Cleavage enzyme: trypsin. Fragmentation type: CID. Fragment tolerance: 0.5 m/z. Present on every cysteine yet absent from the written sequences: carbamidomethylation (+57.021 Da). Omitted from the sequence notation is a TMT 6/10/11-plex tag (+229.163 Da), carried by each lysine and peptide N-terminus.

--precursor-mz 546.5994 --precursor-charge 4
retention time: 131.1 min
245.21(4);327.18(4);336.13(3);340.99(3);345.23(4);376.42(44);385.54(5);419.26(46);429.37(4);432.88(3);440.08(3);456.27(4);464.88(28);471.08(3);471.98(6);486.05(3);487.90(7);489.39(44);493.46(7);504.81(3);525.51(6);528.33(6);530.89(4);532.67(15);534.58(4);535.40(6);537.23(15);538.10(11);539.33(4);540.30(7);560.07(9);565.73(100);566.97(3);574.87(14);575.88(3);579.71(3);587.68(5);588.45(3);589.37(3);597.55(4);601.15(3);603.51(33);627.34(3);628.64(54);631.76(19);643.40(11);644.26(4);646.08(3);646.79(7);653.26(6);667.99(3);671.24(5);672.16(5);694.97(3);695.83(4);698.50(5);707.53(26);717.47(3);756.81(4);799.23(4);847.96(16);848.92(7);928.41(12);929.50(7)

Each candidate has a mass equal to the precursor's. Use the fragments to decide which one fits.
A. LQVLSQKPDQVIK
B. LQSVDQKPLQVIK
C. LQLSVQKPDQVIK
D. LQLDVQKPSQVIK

C

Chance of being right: 0.99
Fragment matches: y1 at 376.42, y2 at 489.39, y6 at 928.41, y6 2+ at 464.88, y8 2+ at 707.53, b7 2+ at 628.64, y7 2+ or a4 at 643.40, b11 2+ or y11-H2O 2+ at 847.96, y6 isotope at 929.50